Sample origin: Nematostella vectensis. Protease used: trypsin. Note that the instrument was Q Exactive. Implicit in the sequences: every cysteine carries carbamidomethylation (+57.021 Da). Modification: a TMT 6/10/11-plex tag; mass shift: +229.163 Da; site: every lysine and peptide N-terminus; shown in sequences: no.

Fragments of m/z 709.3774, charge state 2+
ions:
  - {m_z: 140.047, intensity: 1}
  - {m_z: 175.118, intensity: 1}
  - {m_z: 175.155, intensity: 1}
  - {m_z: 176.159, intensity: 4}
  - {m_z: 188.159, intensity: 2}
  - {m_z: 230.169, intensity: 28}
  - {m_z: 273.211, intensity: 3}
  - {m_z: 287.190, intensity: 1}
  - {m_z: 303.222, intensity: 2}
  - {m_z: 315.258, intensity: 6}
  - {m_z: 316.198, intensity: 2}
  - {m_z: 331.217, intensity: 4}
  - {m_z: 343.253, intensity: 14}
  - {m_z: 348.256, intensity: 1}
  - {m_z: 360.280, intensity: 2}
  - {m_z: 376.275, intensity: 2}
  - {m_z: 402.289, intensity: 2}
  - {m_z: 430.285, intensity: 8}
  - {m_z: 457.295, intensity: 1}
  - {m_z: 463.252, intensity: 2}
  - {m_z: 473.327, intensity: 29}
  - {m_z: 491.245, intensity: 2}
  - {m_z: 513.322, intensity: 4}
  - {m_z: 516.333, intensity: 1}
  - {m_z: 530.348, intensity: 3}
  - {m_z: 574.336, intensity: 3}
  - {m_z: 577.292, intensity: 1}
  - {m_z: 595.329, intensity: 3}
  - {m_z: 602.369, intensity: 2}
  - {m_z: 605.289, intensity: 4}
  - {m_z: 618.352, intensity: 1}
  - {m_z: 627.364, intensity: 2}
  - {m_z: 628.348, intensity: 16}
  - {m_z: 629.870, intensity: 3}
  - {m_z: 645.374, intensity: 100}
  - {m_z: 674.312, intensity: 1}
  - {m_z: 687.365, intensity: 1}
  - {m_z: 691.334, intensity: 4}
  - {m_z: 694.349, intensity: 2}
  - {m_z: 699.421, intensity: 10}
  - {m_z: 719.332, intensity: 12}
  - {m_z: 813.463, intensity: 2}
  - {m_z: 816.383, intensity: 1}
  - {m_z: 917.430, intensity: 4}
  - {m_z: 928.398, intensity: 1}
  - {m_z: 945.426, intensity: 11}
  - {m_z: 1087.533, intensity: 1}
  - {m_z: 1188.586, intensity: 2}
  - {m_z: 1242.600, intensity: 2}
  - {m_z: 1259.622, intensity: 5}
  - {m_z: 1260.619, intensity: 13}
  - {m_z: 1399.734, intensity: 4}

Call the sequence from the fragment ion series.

With m/z 709.3774 and charge 2+, the precursor has a neutral mass of 1416.740 Da.

y series from the C-terminal end, starting value H2O + H+ (19.018):
y1 376.275: +357.257 = K(+229.16)
y2 473.327: +97.052 = P
y3 602.369: +129.042 = E
y4 699.421: +97.052 = P
y5 813.463: +114.042 = N
y7 1087.533: +274.070 = possibly C(+57.02) + N (order not shown)
From: last y ion; to: whole peptide (MH+); difference: 330.21 = T with the terminal +229.16

The b-ion series, read from the N-terminus, with a start of 1.007 (one proton):
b1 331.217: +330.210 = T with the terminal +229.16
b2 491.245: +160.028 = C(+57.02)
b3 605.289: +114.044 = N
b4 719.332: +114.043 = N
b5 816.383: +97.051 = P
b6 945.426: +129.043 = E
MH+ less water exceeds the last b ion by 454.31, corresponding to possibly K(+229.16) + P (order not shown)

This spectrum was matched to TCNNPEPK, which has a computed mass of 1416.744 Da.

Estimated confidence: 99%
Interpreted peaks:
m/z 473.33: y(2)
m/z 230.17: intact tag
m/z 719.33: b(4)
m/z 945.43: b(6)
m/z 699.42: y(4)
m/z 691.33: a(4)
m/z 331.22: b(1)
m/z 605.29: b(3)
m/z 917.43: a(6)
m/z 376.28: y(1)
m/z 303.22: a(1)
m/z 813.46: y(5)
m/z 602.37: y(3)
m/z 491.25: b(2)
m/z 463.25: a(2)
m/z 816.38: b(5)
m/z 1087.53: y(7)
m/z 928.40: b(6)-NH3
m/z 577.29: a(3)